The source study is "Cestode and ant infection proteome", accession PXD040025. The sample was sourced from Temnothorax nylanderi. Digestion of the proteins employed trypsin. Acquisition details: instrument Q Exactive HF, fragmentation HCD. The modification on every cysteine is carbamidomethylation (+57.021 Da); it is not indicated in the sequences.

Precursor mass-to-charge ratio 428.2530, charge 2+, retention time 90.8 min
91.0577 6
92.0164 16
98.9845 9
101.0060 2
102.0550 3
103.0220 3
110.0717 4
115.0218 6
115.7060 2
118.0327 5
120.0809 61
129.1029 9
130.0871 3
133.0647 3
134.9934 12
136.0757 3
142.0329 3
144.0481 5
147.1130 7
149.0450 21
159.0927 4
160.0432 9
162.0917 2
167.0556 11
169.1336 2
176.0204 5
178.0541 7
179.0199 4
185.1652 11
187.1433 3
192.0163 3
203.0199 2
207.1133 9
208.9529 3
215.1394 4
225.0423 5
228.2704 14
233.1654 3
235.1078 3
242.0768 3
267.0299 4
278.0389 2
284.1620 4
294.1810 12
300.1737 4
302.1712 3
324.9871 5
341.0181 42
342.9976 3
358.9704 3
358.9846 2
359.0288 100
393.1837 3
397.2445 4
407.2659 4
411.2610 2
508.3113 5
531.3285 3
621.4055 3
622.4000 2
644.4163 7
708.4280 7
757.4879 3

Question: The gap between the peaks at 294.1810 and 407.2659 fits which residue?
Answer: Gap of 113.0849 observed, consistent with residue mass 113.0841 for leucine or isoleucine (L/I).

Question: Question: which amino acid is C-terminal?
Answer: Lysine (K).

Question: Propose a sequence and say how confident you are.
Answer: FSITIFK
Confidence in the match: very strong

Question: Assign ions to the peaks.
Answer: F immonium at 120.0809, y(1)-H2O+ at 129.1029, y(1)-NH3+ at 130.0871, y(1)+ at 147.1130, a(2)+ at 207.1133, b(2)+ at 235.1078, int(SIT-H2O) at 284.1620, y(2)+ at 294.1810, int(SIT) at 302.1712, y(3)+ at 407.2659, y(4)+ at 508.3113, y(6)+ at 708.4280

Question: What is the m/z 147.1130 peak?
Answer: What appears at m/z 147.1130 is y(1)+, namely the last residue (K), charge 1+.

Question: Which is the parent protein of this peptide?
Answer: Fatty acid synthase (LOC112456262, A0A6J1PYK4, Temnothorax curvispinosus), residues 958 to 964; it is shared, with other genes numbering 1.

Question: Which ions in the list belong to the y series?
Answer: y1, y2, y3, y4 and y6.